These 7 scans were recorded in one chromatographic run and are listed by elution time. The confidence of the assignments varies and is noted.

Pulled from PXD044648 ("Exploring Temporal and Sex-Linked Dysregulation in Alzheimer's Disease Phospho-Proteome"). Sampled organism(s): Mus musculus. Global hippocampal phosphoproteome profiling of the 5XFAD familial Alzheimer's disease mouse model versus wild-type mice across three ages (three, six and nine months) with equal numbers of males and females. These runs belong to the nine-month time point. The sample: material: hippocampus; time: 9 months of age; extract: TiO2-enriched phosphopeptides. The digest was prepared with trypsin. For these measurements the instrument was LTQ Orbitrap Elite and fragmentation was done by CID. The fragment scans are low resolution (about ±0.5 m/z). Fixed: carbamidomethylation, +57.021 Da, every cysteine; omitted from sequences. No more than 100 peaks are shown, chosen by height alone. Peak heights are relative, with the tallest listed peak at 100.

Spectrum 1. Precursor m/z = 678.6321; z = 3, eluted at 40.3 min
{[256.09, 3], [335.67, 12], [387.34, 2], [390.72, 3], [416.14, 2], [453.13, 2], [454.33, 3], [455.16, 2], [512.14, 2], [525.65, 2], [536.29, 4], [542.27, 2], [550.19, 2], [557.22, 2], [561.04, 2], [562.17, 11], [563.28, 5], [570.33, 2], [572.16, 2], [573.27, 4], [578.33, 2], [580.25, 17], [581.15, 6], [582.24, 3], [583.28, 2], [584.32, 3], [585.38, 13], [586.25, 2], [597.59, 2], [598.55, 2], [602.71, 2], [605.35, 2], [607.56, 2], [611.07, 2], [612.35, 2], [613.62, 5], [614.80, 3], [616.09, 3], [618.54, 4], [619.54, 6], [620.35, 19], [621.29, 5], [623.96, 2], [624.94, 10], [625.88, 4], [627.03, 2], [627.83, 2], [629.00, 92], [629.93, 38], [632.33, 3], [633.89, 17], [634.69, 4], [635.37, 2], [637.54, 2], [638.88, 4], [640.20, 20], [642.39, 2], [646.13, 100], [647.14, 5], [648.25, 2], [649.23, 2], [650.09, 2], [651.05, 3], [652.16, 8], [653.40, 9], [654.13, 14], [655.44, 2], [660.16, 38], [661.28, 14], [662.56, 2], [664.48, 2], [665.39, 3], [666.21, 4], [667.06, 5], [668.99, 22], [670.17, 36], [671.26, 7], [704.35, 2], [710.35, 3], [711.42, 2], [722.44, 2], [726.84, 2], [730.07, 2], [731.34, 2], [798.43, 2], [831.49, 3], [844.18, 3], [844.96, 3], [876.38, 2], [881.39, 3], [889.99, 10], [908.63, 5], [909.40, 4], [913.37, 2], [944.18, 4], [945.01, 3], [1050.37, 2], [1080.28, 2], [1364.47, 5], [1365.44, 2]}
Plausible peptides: {"RVPTQQS(+79.97)EDDQPPEEAK": "99%"}
Chemical formula: C80H129N24O36P
Intensity explained: 31%
Ions assigned:
- y5, 573.27
- y6, 670.17
- y6(2+), 335.67
- y15(2+), 889.99
- b2, 256.09
- b4, 454.33
- b6, 710.35
- b11, 1364.47
- y6-17, 653.40
- b11-98(2+), 633.89
- y11-18(2+) or y11-17(2+), 654.13
- prec-98(3+), 646.13
- y6 13C, 671.26
- b6 13C, 711.42
- b11 13C, 1365.44

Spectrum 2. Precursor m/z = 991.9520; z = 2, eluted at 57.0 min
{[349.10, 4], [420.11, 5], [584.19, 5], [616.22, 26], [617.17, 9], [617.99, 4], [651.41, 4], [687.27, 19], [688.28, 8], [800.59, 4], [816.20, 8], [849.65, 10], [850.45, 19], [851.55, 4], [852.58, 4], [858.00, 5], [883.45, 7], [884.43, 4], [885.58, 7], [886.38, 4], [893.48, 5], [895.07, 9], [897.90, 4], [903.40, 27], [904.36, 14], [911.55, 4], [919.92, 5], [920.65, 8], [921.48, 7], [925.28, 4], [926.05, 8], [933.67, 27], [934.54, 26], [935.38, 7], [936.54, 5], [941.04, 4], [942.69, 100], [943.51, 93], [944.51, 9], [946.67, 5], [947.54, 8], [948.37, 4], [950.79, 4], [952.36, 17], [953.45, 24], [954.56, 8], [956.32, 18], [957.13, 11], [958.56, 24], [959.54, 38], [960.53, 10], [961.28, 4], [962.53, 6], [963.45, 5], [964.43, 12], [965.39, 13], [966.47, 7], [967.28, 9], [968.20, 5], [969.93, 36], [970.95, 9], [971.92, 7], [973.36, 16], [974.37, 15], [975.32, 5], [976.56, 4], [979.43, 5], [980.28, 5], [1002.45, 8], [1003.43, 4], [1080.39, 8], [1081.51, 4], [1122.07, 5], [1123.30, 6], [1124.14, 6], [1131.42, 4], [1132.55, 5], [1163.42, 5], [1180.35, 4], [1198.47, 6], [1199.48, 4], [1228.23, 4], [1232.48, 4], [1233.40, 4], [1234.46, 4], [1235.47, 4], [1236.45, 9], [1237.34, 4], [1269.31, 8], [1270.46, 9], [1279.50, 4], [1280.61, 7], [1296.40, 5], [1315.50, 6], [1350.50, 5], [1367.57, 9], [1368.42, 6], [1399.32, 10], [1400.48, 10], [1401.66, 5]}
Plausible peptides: {"VADGQIS(+79.97)TEVSEAPVASDK": "90%", "VADGQIST(+79.97)EVSEAPVASDK": "10%"}
Chemical formula: C79H132N21O36P
Intensity explained: 34%
Ions assigned, assuming the first:
- y3, 349.10
- y4, 420.11
- y6, 616.22
- y7, 687.27
- y8, 816.20
- y9, 903.40
- y10, 1002.45
- y11, 1131.42
- y12, 1232.48
- y13, 1399.32
- y16(2+), 849.65
- b6, 584.19
- b10, 1080.39
- b12, 1296.40
- b13, 1367.57
- b9-98, 883.45
- b9-17, 964.43
- b12-98, 1198.47
- b12-17, 1279.50
- b13-98, 1269.31
- b13-17, 1350.50
- prec-98(2+), 942.69
- y6 13C, 617.17
- y7 13C, 688.28
- b9-98 13C, 884.43
- y9 13C, 904.36
- y10 13C, 1003.43
- b10 13C, 1081.51
- b12-98 13C, 1199.48
- b13 13C, 1368.42
- y13 13C, 1400.48

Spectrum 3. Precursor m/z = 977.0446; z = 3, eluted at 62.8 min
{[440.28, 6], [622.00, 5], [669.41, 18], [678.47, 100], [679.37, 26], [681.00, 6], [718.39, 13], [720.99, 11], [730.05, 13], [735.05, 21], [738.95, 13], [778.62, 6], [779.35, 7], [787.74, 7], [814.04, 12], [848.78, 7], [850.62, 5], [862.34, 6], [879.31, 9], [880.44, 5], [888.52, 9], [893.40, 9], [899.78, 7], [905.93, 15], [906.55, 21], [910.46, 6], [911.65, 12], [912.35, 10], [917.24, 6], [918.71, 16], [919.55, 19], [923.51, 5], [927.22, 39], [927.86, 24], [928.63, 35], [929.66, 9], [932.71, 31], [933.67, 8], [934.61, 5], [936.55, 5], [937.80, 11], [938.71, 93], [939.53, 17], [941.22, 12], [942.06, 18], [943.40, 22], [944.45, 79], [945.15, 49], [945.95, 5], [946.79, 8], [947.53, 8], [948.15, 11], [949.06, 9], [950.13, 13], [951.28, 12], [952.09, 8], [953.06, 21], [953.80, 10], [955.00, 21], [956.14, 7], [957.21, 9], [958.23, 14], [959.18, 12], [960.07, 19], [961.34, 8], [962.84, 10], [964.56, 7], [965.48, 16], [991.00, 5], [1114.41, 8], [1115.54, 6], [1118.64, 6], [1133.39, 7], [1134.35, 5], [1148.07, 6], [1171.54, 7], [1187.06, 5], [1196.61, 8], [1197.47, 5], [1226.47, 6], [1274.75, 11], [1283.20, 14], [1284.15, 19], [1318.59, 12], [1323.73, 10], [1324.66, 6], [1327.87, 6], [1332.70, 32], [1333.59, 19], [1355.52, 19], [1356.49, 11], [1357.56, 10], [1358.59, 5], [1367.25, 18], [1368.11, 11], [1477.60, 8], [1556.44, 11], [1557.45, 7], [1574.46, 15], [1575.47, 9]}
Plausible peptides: {"S(+79.97)RTLS(+79.97)QS(+79.97)SESGTLPSGPPGHTMEVSC": "10%", "S(+79.97)RTLS(+79.97)QSS(+79.97)ESGTLPSGPPGHTMEVSC": "5%", "S(+79.97)RTLSQS(+79.97)S(+79.97)ESGTLPSGPPGHTMEVSC": "5%", "SRTLS(+79.97)QS(+79.97)S(+79.97)ESGTLPSGPPGHTMEVSC": "5%", "other": "75%"}
Ions assigned, assuming the first:
- y10, 1114.41
- y11, 1171.54
- y13, 1355.52
- y13(2+), 678.47
- y14(2+), 735.05
- y16(2+), 814.04
- y19(2+), 965.48
- y22(2+), 1196.61
- b13, 1574.46
- b17(2+), 957.21
- b23(2+), 1283.20
- b24(2+), 1332.70
- b4-98, 440.28
- b13-98(2+), 738.95
- b24-18(2+), 1323.73
- b25-18(2+), 1367.25
- prec-98(3+), 944.45
- y10 13C, 1115.54
- y13 13C, 1356.49
- b13 13C, 1575.47

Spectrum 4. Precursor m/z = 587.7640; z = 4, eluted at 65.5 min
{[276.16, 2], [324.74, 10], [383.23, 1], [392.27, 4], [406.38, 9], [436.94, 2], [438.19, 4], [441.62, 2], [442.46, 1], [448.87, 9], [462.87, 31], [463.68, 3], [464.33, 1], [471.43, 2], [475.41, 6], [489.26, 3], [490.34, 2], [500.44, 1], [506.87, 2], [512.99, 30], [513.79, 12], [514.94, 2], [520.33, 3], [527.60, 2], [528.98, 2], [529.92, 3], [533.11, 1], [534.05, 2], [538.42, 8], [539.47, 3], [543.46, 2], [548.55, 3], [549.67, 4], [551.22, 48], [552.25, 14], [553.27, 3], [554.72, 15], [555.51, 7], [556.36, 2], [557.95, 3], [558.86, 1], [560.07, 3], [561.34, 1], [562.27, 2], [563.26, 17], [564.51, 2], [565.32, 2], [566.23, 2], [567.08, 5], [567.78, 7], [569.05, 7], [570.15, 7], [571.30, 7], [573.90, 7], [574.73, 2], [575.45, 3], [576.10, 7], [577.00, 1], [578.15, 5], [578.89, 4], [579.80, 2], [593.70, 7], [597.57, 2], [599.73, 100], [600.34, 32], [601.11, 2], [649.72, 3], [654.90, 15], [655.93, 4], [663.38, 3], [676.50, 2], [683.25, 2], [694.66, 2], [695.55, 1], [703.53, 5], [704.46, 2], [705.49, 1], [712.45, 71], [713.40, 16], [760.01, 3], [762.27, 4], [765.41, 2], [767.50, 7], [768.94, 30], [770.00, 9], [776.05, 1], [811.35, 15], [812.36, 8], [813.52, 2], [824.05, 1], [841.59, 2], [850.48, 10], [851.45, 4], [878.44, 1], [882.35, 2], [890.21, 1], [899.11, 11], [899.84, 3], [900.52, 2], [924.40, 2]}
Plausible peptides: {"HQDGLPYIDDS(+79.97)PSSSPHLSSK via the M+1 peak": "80%", "HQDGLPYIDDSPSSS(+79.97)PHLSSK via the M+1 peak": "10%"}
Ions assigned, assuming the first:
- y12(2+), 654.90
- y13(2+), 712.45
- y14(2+), 768.94
- y14(3+), 512.99
- y15(2+), 850.48
- y16(2+), 899.11
- y16(3+), 599.73
- b4, 438.19
- b5, 551.22
- b6(2+), 324.74
- b7, 811.35
- b7(2+), 406.38
- b8(2+), 462.87
- prec-98(4+), 563.26
- b5 13C, 552.25
- b7 13C, 812.36

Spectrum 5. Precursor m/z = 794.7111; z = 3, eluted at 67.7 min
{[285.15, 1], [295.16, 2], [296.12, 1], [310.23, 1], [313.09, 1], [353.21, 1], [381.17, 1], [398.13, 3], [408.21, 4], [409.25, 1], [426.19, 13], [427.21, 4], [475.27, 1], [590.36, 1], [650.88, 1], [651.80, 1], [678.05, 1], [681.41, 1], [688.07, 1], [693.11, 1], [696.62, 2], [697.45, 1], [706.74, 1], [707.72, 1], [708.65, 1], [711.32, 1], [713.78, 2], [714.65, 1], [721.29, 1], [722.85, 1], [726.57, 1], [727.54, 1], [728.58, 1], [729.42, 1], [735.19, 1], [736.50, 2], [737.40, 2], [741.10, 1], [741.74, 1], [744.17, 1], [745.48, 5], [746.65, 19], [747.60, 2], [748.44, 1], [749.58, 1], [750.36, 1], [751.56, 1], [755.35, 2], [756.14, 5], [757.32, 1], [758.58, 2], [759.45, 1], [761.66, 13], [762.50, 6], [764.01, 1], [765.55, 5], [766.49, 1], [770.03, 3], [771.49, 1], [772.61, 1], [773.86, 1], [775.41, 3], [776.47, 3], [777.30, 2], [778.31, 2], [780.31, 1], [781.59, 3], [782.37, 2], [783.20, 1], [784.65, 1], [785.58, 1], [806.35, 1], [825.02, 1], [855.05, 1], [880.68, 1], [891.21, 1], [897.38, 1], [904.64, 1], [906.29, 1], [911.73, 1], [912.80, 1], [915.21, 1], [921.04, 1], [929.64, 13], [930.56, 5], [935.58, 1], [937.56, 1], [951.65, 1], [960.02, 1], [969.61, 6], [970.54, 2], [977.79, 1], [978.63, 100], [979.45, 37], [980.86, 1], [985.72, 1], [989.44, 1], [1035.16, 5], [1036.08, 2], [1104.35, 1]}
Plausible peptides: {"SGPALPPEGTLARS(+79.97)PSIDS(+79.97)IQK via the M+1 peak": "50%", "SGPALPPEGTLARS(+79.97)PS(+79.97)IDSIQK via the M+1 peak": "25%", "other": "25%"}
Ions assigned, assuming the first:
- y17(2+), 978.63
- y18(2+), 1035.16
- y20(3+), 746.65
- b5, 426.19
- y17-98(2+), 929.64
- y17-18(2+), 969.61
- b5-18, 408.21
- prec-98(3+), 761.66
- b5-18 13C, 409.25
- b5 13C, 427.21

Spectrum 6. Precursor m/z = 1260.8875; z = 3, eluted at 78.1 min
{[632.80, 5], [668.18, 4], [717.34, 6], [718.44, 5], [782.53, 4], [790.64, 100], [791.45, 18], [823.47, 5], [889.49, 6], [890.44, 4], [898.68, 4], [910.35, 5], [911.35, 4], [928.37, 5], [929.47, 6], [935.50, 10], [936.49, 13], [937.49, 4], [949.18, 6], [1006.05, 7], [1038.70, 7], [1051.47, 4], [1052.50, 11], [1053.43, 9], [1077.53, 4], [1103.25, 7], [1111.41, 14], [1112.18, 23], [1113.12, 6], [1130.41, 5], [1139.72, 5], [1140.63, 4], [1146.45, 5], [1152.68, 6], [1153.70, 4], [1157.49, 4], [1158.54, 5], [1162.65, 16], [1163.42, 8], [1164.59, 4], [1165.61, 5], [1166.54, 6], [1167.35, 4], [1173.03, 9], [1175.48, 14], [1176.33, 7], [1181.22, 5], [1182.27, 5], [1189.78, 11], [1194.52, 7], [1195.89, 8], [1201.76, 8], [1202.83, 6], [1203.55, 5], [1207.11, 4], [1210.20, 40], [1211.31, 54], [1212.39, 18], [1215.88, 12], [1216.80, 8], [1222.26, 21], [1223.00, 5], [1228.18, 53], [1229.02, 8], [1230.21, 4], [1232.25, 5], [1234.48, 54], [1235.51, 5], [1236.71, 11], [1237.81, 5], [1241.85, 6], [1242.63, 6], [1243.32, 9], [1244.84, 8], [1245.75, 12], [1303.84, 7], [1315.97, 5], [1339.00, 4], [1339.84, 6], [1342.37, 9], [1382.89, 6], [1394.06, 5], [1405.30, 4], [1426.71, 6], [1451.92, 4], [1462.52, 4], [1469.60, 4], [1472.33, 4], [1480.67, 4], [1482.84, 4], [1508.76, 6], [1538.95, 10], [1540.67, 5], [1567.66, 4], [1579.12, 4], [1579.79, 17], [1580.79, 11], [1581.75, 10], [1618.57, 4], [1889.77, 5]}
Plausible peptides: {"S(+79.97)PSANS(+79.97)PQSSAVSPTPDITSEPPGYIYSSN(+0.98)FHAVK": "65%", "S(+79.97)PSANS(+79.97)PQSSAVSPTPDITSEPPGYIYSSNFHAVK via the M+1 peak": "10%", "other": "25%"}
Ions assigned, assuming the first:
- y10, 1166.54
- y14(2+), 790.64
- y18(2+), 1006.05
- y20(2+), 1112.18
- y21(2+), 1162.65
- y22(2+), 1211.31
- y25(2+), 1339.84
- y27(2+), 1426.71
- y33(3+), 1173.03
- b8, 929.47
- y23-18(2+), 1245.75
- b12-98, 1175.48
- b13-18, 1342.37
- prec-98(3+), 1228.18
- y10 13C, 1167.35
- b12-98 13C, 1176.33

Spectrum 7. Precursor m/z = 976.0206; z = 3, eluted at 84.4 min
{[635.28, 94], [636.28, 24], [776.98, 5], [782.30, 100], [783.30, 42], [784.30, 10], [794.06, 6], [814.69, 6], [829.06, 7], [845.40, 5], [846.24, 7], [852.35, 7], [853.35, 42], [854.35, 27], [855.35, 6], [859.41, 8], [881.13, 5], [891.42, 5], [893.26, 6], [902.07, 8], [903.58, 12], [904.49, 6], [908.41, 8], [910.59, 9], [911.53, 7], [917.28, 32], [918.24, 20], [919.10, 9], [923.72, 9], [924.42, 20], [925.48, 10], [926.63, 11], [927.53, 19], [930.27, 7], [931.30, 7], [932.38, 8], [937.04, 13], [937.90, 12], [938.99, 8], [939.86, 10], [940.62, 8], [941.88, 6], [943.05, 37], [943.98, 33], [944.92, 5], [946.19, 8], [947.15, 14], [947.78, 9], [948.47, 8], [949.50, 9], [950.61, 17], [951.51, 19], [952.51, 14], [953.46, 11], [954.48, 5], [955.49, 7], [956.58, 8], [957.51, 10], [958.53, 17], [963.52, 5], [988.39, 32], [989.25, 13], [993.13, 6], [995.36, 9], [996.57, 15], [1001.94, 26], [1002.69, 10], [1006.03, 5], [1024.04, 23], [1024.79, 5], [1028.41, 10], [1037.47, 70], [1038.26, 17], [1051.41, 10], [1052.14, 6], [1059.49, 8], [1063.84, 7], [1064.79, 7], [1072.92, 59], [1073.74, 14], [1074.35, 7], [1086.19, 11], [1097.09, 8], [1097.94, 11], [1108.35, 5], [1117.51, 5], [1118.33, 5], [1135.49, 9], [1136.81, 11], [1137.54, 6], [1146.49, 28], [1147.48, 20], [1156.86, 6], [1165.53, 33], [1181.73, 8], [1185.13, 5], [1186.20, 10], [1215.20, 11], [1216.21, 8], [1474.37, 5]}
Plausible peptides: {"AQNS(+79.97)T(+79.97)DS(+79.97)AAEEEEEAEAAAFPEAYR": "45%", "other": "55%"}
Ions assigned:
- y5, 635.28
- y6, 782.30
- y7, 853.35
- y8, 924.42
- y9, 995.36
- y17(2+), 956.58
- b9, 1086.19
- b10, 1215.20
- b17(2+), 1001.94
- b18(2+), 1037.47
- b19(2+), 1072.92
- b20(2+), 1146.49
- b7-98, 846.24
- b18-98(2+), 988.39
- b18-18(2+), 1028.41
- b19-98(2+), 1024.04
- b16-98(2+) or b8-98, 917.28
- prec-98(3+), 943.05
- y5 13C, 636.28
- y6 13C, 783.30
- y7 13C, 854.35
- y8 13C, 925.48
- b10 13C, 1216.21